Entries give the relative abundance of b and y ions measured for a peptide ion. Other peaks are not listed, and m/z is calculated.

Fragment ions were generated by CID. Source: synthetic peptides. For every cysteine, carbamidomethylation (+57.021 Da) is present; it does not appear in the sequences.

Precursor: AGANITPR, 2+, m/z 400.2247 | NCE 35
129.066 2 b2
175.119 2 y1
200.103 7 b3
243.655 1 y4^2
272.172 26 y2
300.677 7 y5^2
314.146 12 b4
336.195 13 y6^2
364.706 6 y7^2
373.219 100 y3
427.230 31 b5
486.303 22 y4
528.278 10 b6
600.346 18 y5
671.383 3 y6

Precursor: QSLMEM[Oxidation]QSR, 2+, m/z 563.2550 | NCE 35
175.119 5 y1
216.098 10 b2
262.151 25 y2
329.182 10 b3
390.210 40 y3
399.168 40 y6^2
455.710 25 y7^2
460.222 5 b4
537.245 65 y4
666.288 100 y5
797.328 40 y6
910.412 20 y7

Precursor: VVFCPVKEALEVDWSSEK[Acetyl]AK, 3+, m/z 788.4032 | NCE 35
346.213 3 b3
388.255 13 y3
439.224 3 y7^2
496.738 2 y8^2
506.243 6 b4
515.773 3 b9^2
517.298 19 y4
546.272 8 y9^2
572.315 10 b10^2
603.296 3 b5
604.330 50 y5
610.793 5 y10^2
636.836 45 b11^2
667.335 5 y11^2
686.371 50 b12^2
691.362 60 y6
702.364 7 b6
743.884 76 b13^2
767.375 4 y13^2
830.459 10 b7
831.423 9 y14^2
836.924 53 b14^2
877.441 44 y7
880.440 44 b15^2
880.957 10 y15^2
923.956 3 b16^2
929.483 9 y16^2
959.502 3 b8
988.477 20 b17^2
992.468 56 y8
1009.499 3 y17^2
1030.539 9 b9
1073.530 41 b18^2
1083.033 8 y18^2
1091.537 17 y9
1109.048 100 b19^2
1143.623 9 b10
1220.579 8 y10
1272.666 11 b11
1333.663 2 y11
1371.734 6 b12
1486.761 5 b13

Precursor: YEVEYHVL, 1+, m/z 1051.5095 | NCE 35
368.229 5 y3
531.293 4 y4
660.335 2 y5
684.288 2 b5
759.404 5 y6
821.346 47 b6
920.415 100 b7

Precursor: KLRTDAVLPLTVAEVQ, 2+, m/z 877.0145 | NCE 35
446.225 3 y4
545.293 2 y5
604.872 3 b11^2
614.362 12 b5
646.341 3 y6
654.406 6 b12^2
685.399 3 b6
689.924 8 b13^2
754.446 54 b14^2
756.425 3 y14^2
759.425 2 y7
784.468 23 b7
803.980 100 b15^2
812.967 3 y15^2
856.477 33 y8
897.552 73 b8
969.562 10 y9
994.604 2 b9
1107.688 12 b10
1139.667 3 y11
1208.736 5 b11
1307.805 16 b12
1378.842 7 b13
1507.884 7 b14
1606.953 2 b15

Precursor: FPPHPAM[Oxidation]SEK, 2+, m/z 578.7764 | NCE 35
245.128 15 b2
276.155 2 y2
288.650 1 b5^2
324.169 7 b6^2
342.181 2 b3
363.187 2 y3
397.686 1 b7^2
408.189 10 y7^2
456.716 61 y8^2
479.240 22 b4
505.724 82 b9^2
510.223 2 y4
647.330 1 b6
678.313 51 y6
794.365 3 b7
815.372 11 y7
912.424 100 y8
1009.477 3 y9
1010.440 6 b9

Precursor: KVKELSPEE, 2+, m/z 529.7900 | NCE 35
228.171 8 b2
277.103 5 y2
343.216 1 b6^2
356.266 18 b3
374.156 96 y3
391.742 4 b7^2
416.208 9 y7^2
456.263 100 b8^2
461.188 53 y4
465.743 5 y8^2
485.308 13 b4
574.272 3 y5
598.392 41 b5
685.424 79 b6
703.314 5 y6
782.477 5 b7
831.409 25 y7
911.520 17 b8
930.478 28 y8

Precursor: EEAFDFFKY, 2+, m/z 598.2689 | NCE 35
182.081 28 y1
259.092 6 b2
310.176 61 y2
330.130 4 b3
433.708 5 y6^2
457.245 62 y3
469.226 8 y7^2
477.198 3 b4
507.732 8 b8^2
604.313 30 y4
719.340 100 y5
739.293 6 b6
866.408 26 y6
886.362 14 b7
937.445 26 y7
1014.457 15 b8

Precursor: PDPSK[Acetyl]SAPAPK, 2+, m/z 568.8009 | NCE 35
213.087 10 b2
397.172 3 b4
412.255 1 y4
414.235 11 y8^2
462.761 100 y9^2
483.293 1 y5
495.748 1 b10^2
520.275 4 y10^2
654.309 1 b6
740.430 7 y7
827.462 3 y8
893.436 1 b9
924.515 37 y9
990.489 4 b10
1039.542 2 y10

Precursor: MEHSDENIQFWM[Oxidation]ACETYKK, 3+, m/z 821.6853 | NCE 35
261.090 4 b2
270.163 2 y4^2
398.149 13 b3
414.700 4 y6^2
438.271 4 y3
450.218 4 y7^2
478.693 7 b8^2
485.181 4 b4
523.736 4 y8^2
539.319 9 y4
542.722 7 b9^2
600.208 11 b5
616.776 18 y9^2
668.361 7 y5
690.310 36 y10^2
709.296 11 b11^2
729.251 84 b6
754.339 24 y11^2
782.813 18 b12^2
810.881 24 y12^2
828.392 9 y6
843.294 18 b7
867.903 11 y13^2
898.347 4 b14^2
899.429 22 y7
932.424 29 y14^2
956.378 18 b8
962.869 7 b15^2
989.937 29 y15^2
1013.392 11 b16^2
1033.453 100 y16^2
1046.464 22 y8
1084.436 18 b9
1094.924 9 b17^2
1101.983 58 y17^2
1158.972 7 b18^2
1166.504 4 y18^2
1231.505 9 b10
1232.544 20 y9
1379.612 9 y10
1417.584 7 b11
1507.671 4 y11

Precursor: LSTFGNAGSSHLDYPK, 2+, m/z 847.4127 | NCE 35
244.166 6 y2
407.229 29 y3
473.735 2 y8^2
502.246 2 y9^2
506.261 1 b5
522.256 22 y4
586.788 1 b12^2
594.786 3 y11^2
620.304 4 b6
623.297 16 y12^2
635.340 30 y5
644.302 2 b13^2
691.341 8 b7
696.831 42 y13^2
725.833 3 b14^2
747.355 54 y14^2
748.362 5 b8
772.399 22 y6
774.360 5 b15^2
790.871 21 y15^2
835.394 3 b9
859.431 18 y7
922.427 2 b10
946.463 26 y8
1003.484 100 y9
1059.485 11 b11
1074.521 45 y10
1172.569 28 b12
1188.564 25 y11
1245.586 46 y12
1287.596 70 b13
1392.654 8 y13
1450.660 56 b14
1493.702 2 y14
1547.713 2 b15

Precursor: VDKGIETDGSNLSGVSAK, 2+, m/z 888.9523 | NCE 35
305.182 10 y3
343.198 3 b3
400.219 6 b4
404.250 3 y4
458.225 4 b9^2
461.272 8 y5
513.303 18 b5
548.304 15 y6
558.762 2 b11^2
615.304 3 b12^2
642.346 22 b6
658.820 1 b13^2
661.388 7 y7
687.331 3 b14^2
689.346 2 y14^2
717.857 3 y15^2
736.865 1 b15^2
743.393 12 b7
775.431 12 y8
780.381 2 b16^2
781.905 100 y16^2
815.900 5 b17^2
839.418 18 y17^2
858.420 51 b8
862.463 21 y9
915.442 3 b9
919.484 66 y10
1002.474 4 b10
1034.511 30 y11
1116.517 6 b11
1135.559 53 y12
1229.601 8 b12
1264.602 58 y13
1316.633 7 b13
1373.654 1 b14
1377.686 10 y14
1434.707 28 y15
1472.723 14 b15
1559.755 3 b16
1630.792 3 b17

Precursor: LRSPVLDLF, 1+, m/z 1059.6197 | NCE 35
357.224 1 b3
553.346 1 b5
666.430 3 b6
703.403 2 y6
781.457 100 b7
894.541 7 b8

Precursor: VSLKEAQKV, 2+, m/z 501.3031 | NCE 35
187.108 8 b2
246.181 10 y2
351.711 1 y6^2
374.240 2 y3
378.716 3 b7^2
408.253 23 y7^2
428.287 10 b4
442.764 61 b8^2
445.277 7 y4
451.769 100 y8^2
557.329 8 b5
574.320 15 y5
628.366 8 b6
702.414 17 y6
756.425 49 b7
815.499 12 y7
884.520 7 b8
902.531 3 y8